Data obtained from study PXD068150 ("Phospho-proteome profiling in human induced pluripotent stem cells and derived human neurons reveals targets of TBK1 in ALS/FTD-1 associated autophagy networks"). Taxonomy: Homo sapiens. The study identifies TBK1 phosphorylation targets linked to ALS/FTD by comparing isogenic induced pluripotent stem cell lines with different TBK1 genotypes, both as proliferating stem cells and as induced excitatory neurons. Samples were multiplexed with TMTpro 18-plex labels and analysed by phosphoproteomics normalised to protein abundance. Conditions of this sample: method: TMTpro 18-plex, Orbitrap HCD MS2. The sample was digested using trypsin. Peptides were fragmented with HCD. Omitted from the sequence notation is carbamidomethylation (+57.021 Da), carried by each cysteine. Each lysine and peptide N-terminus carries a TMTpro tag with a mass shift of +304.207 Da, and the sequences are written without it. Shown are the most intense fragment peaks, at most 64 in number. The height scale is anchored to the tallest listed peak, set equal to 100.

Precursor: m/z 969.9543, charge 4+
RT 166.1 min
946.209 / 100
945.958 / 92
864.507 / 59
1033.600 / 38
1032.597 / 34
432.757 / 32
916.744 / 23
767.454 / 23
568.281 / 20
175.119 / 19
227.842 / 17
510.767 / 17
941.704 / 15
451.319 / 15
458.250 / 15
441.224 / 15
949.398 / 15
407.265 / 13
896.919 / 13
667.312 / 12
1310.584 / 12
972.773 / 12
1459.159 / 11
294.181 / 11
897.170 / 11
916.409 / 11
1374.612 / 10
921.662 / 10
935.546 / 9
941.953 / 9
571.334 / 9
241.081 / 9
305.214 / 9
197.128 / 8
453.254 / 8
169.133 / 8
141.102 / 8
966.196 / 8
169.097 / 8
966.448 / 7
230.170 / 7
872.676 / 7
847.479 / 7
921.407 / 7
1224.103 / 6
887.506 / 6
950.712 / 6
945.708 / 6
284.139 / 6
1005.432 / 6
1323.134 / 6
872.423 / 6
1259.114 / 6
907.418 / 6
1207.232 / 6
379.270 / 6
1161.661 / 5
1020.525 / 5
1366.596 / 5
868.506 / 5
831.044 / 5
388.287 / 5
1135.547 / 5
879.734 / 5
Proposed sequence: SLREDDDES[Phospho]AGENRLEEEEEQPAPPVLPWR
Estimated confidence: strong
Mods: phosphorylation on S9 | Theoretical neutral mass: 3875.7812 Da | Backbone bonds with an ion: 10 of 29 | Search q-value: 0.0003 | From protein: Zinc finger protein 697 (ZNF697, Q5TEC3) | Protein positions: 115-144 | Residues the ladder does not order: S1-D5, E8-Q21, P25-V26, P28-W29
Annotation:
175.119: y1
294.181: int. PPV
305.214: intact tag
407.265: int. PPVL
432.757: y7^2
441.224: y3-17
453.254: b5^2
458.250: y3
510.767: b6^2
568.281: b7^2
571.334: y4
667.312: b9-98^2
767.454: y6
847.479: y7-17
864.507: y7
935.546: y8
1020.525: b6
1032.597: y9
1033.600: y9 13C
1135.547: b7